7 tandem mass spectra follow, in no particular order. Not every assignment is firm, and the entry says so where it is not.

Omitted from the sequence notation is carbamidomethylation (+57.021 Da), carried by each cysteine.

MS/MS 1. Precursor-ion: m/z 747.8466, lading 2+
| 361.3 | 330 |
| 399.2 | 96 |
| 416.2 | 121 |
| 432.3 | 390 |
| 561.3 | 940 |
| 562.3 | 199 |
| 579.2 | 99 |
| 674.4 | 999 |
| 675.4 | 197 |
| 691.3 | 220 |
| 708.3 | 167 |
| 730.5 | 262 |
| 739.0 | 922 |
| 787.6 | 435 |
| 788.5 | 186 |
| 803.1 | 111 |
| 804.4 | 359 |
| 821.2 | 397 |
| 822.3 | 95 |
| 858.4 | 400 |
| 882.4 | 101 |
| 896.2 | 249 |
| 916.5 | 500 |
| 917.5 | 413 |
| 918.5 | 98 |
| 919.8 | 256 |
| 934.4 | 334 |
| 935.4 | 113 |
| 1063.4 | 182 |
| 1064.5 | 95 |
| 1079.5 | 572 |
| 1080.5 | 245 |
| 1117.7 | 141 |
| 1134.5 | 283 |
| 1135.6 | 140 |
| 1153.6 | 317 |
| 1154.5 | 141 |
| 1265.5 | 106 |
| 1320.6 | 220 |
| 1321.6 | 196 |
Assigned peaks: 361.3 = y2, 432.3 = y3, 561.3 = y4, 674.4 = y5, 787.6 = y6, 916.5 = y7, 1079.5 = y8, 1265.5 = y10, 416.2 = b4, 579.2 = b5, 708.3 = b6, 821.2 = b7, 934.4 = b8, 1063.4 = b9, 1134.5 = b10, 1320.6 = b11, 399.2 = b4-NH3, 691.3 = b6-NH3, 739.0 = precursor-H2O^2, 675.4 = y5+i, 788.5 = y6+i, 822.3 = b7+i, 935.4 = b8+i, 1064.5 = b9+i, 1080.5 = y8+i, 1135.6 = b10+i, 1321.6 = b11+i
Call: DNGEYEIIEAWR
Assignment confidence: confident, 99%
Other contenders: n/a
Chemical formula: C66H95N17O23; Explained intensity: 74%; Measured neutral mass: 1493.679 Da

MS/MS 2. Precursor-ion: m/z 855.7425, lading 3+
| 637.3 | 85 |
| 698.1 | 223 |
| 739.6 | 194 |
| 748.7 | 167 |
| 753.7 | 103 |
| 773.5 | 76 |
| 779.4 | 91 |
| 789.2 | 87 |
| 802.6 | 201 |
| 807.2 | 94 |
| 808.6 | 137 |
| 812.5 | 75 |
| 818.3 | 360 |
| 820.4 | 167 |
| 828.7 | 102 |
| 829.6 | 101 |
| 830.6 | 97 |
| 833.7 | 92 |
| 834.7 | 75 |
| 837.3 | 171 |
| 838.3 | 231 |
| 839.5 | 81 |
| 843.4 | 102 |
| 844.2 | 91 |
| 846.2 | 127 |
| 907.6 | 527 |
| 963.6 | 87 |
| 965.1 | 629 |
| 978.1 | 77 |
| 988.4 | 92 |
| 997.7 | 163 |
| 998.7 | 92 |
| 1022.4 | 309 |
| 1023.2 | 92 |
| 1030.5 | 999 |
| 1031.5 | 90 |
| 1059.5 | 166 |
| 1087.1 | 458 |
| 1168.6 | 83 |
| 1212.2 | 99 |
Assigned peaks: 773.5 = y7, 988.4 = y9, 1059.5 = y10, 907.6 = y16^2, 965.1 = y17^2, 1030.5 = y18^2, 1087.1 = y19^2, 1168.6 = y20^2, 1212.2 = y21^2, 808.6 = y21^3, 637.3 = b6, 753.7 = b13^2, 789.2 = b14^2
Call: AASYLMDPNCHFVATNDVEIAVK
Assignment confidence: confident, 99%
Other contenders: n/a
Chemical formula: C112H173N29O36S2; Explained intensity: 49%; Measured neutral mass: 2564.206 Da

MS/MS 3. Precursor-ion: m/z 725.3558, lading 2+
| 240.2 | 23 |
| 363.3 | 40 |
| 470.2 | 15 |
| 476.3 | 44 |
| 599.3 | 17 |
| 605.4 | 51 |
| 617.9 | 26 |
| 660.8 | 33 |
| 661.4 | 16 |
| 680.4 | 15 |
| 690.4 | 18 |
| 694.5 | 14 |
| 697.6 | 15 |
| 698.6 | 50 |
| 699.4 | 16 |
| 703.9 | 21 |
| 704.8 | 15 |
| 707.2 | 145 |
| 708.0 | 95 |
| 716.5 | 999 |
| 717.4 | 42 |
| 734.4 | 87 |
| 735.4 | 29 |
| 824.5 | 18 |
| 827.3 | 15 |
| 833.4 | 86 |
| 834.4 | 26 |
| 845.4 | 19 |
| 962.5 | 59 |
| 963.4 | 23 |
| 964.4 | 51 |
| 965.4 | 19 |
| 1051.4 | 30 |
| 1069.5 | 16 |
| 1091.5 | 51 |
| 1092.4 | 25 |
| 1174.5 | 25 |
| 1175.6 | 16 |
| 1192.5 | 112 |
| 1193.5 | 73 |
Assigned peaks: 363.3 = y3, 476.3 = y4, 605.4 = y5, 734.4 = y6, 833.4 = y7, 962.5 = y8, 1091.5 = y9, 1192.5 = y10, 660.8 = y11^2, 845.4 = b7, 240.2 = b2-H2O, 470.2 = b4-H2O, 827.3 = b7-H2O, 1069.5 = b9-H2O, 716.5 = precursor-H2O^2, 735.4 = y6+i, 834.4 = y7+i, 963.4 = y8+i, 1092.4 = y9+i, 1193.5 = y10+i
Call: EKTEEVEELSTR
Assignment confidence: confident, 99%
Other contenders: n/a
Chemical formula: C59H100N16O26; Explained intensity: 73%; Measured neutral mass: 1448.697 Da

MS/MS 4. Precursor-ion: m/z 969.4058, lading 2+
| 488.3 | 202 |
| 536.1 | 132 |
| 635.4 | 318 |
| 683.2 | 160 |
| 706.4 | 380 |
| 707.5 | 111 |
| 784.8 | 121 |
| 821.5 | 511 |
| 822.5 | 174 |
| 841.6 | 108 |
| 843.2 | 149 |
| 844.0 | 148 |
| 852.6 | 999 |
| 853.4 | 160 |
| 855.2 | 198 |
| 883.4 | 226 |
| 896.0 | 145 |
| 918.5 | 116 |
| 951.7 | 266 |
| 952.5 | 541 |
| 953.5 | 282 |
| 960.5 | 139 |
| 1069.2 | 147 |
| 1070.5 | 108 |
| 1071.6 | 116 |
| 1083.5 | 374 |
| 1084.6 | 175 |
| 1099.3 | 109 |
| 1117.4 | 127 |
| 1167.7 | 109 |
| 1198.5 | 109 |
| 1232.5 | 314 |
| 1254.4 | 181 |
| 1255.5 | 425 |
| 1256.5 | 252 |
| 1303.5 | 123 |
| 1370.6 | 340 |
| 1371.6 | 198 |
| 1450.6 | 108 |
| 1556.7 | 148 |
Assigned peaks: 488.3 = y4, 635.4 = y5, 706.4 = y6, 821.5 = y7, 952.5 = y8, 1083.5 = y9, 1198.5 = y10, 1255.5 = y11, 1370.6 = y12, 1556.7 = y14, 852.6 = y15^2, 896.0 = y16^2, 683.2 = b6, 1117.4 = b10, 1232.5 = b11, 1303.5 = b12, 1450.6 = b13, 960.5 = precursor-H2O^2, 707.5 = y6+i, 822.5 = y7+i, 953.5 = y8+i, 1084.6 = y9+i, 1256.5 = y11+i, 1371.6 = y12+i
Call: FSFGEDGDMMDAFNNLK
Assignment confidence: confident, 99%
Other contenders: n/a
Chemical formula: C84H120N20O29S2; Explained intensity: 74%; Measured neutral mass: 1936.797 Da

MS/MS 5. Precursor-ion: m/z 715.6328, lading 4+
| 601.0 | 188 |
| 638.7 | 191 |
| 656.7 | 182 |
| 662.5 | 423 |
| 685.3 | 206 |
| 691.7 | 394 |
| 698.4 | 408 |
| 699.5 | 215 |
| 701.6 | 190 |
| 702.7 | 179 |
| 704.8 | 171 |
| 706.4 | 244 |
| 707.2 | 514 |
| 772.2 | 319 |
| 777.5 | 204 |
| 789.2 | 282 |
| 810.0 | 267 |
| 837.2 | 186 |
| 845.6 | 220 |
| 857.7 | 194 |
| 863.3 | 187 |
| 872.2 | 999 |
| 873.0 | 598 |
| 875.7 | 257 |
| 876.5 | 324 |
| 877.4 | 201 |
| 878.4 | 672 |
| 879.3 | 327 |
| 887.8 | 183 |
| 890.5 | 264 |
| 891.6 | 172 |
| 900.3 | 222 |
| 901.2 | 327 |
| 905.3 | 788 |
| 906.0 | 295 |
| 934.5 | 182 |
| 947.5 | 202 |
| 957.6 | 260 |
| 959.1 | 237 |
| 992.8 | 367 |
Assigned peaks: 876.5 = y8, 947.5 = y9, 878.4 = y25^3, 772.2 = b14^2, 992.8 = b19^2, 877.4 = y8+i
Call: NIYDQLKPIIAGSETGVLASDSQNVVK
Assignment confidence: fairly confident, 90%
Other contenders: n/a
Chemical formula: C125H207N33O43; Explained intensity: 17%; Measured neutral mass: 2858.502 Da

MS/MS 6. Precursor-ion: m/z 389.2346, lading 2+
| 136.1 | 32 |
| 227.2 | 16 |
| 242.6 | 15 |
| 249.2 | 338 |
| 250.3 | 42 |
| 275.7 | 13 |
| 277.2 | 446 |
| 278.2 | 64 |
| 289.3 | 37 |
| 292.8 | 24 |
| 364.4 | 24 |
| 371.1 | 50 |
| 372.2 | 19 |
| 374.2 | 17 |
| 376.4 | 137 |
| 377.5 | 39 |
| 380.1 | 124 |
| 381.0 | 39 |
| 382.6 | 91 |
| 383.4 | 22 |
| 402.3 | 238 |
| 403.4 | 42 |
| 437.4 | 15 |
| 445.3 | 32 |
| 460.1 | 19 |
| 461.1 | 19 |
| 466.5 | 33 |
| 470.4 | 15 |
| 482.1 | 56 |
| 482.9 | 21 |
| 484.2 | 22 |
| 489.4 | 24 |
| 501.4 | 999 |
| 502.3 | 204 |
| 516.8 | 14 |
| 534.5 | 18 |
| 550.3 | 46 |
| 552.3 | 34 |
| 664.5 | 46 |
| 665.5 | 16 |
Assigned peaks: 289.3 = y3, 402.3 = y4, 501.4 = y5, 664.5 = y6, 277.2 = b2, 376.4 = b3, 489.4 = b4, 249.2 = a2, 380.1 = precursor-H2O^2, 136.1 = Imm-Y, 377.5 = b3+i, 403.4 = y4+i, 502.3 = y5+i, 665.5 = y6+i
Call: LYVIGGR
Assignment confidence: doubtful, 30%
Other contenders: IYVLGGR (doubtful, 30%); LYVLGGR (doubtful, 30%)
The I/L forms fit the peaks equally well.
Measured neutral mass: 776.455 Da

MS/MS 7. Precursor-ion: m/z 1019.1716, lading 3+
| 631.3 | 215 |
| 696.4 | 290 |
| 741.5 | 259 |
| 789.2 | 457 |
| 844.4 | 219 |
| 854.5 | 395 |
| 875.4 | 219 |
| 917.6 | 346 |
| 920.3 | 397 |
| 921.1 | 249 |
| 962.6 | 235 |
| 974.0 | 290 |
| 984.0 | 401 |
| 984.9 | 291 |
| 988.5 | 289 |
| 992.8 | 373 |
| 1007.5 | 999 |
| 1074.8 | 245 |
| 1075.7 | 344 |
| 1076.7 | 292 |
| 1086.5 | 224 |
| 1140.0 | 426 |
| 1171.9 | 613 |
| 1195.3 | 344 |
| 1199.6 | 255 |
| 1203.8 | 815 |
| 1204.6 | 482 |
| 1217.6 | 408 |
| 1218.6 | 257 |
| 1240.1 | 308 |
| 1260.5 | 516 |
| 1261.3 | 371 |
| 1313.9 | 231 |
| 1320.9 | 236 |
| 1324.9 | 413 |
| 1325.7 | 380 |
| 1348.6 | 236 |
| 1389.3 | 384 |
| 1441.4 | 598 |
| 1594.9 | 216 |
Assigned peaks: 631.3 = y5, 875.4 = y7, 988.5 = y8, 1217.6 = y10, 1348.6 = y11, 696.4 = b6, 741.5 = b14^2, 1594.9 = b15, 854.5 = b16^2, 920.3 = b17^2, 1320.9 = b24^2, 1441.4 = b26^2, 1086.5 = y9-NH3, 1199.6 = y10-H2O, 789.2 = b15-H2O^2, 1218.6 = y10+i
Call: QPIPFLPGDSINDSLLMNDLDENTQLR
Assignment confidence: fairly confident, 90%
Other contenders: n/a
Chemical formula: C132H211N35O46S; Explained intensity: 34%; Measured neutral mass: 3054.493 Da

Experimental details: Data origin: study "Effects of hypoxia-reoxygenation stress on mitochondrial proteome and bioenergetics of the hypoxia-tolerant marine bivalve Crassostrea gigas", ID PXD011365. Biological source: Magallana gigas. The peptides result from digestion with trypsin. Fragment masses are of low resolution, good to about 0.5 m/z.